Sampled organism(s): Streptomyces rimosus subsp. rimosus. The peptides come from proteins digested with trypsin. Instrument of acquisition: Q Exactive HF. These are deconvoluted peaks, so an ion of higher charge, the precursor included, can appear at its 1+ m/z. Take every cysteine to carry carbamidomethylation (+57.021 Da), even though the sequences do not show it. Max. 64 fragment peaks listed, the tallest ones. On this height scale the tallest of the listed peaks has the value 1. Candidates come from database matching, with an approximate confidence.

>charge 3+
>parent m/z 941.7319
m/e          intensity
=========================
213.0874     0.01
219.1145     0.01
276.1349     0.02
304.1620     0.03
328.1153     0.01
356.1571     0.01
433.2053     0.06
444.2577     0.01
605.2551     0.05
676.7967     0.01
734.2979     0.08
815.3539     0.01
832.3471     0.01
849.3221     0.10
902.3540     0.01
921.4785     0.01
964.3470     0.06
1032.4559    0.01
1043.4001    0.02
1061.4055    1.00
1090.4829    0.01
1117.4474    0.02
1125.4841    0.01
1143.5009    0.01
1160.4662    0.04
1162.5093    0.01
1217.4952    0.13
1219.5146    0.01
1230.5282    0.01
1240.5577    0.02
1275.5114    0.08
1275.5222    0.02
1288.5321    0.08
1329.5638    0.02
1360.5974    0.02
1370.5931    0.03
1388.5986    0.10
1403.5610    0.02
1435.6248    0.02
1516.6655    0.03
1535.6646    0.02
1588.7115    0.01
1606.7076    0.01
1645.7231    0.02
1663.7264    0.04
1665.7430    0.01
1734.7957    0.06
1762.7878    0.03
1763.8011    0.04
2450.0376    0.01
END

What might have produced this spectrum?
GTSGAAEGEREDDLFAGVPDDEGDEER
Probability: 99%

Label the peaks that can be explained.
* 1061.4055 = y9
* 1217.4952 = y11
* 849.3221 = y7
* 1388.5986 = b14
* 1288.5321 = y12
* 734.2979 = y6
* 1275.5114 = b13
* 433.2053 = y3
* 1734.7957 = a18
* 964.3470 = y8
* 605.2551 = y5
* 1763.8011 = b18 iso1
* 1663.7264 = b17
* 1370.5931 = b14-H2O
* 304.1620 = y2
* 1762.7878 = b18
* 1360.5974 = a14
* 1535.6646 = b15
* 276.1349 = internal-FAG
* 1645.7231 = b17-H2O
* 1043.4001 = y9-H2O
* 213.0874 = internal-PD
* 1606.7076 = b16
* 1032.4559 = y18++
* 219.1145 = internal-FA
* 2450.0376 = y22
* 356.1571 = b5-H2O
* 328.1153 = internal-PDD
* 1125.4841 = y20++

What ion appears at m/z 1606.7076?
m/z 1606.7076 is b16: the first 16 residues (GTSGAAEGEREDDLFA), charge 1+.

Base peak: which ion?
The peak at m/z 1061.4055 is assigned to y9, which represents the last 9 residues (PDDEGDEER), charge 1+.

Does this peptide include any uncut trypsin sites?
The number of missed sites is 1: after R10.

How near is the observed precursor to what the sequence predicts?
Computed m/z 941.7323, giving -0.4 ppm error.